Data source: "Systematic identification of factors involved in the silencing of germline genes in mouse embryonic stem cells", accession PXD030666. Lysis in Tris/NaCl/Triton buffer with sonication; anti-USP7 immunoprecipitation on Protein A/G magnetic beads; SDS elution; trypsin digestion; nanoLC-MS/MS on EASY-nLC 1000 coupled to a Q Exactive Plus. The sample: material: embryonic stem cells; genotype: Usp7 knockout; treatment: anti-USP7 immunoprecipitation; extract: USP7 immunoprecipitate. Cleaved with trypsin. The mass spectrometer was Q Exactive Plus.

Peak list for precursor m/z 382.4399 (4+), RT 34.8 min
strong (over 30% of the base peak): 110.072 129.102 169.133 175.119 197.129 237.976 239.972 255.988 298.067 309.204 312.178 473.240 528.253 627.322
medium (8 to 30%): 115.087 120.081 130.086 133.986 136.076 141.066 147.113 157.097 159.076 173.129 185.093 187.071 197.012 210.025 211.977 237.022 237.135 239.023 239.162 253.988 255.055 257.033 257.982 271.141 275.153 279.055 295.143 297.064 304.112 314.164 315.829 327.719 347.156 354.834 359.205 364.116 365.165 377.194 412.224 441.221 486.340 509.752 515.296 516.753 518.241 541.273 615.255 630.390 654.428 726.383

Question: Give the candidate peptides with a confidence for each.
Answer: {"ADNKGMSPVVSEHR": "99%"}

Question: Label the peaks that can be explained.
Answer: H immonium 110.072, a2 159.076, y1 175.119, b2 187.071, y7^3 275.153, y2 312.178, y5^2 314.164, y7^2 412.224, y3 441.221, y4 528.253, y5 627.322, y6 726.383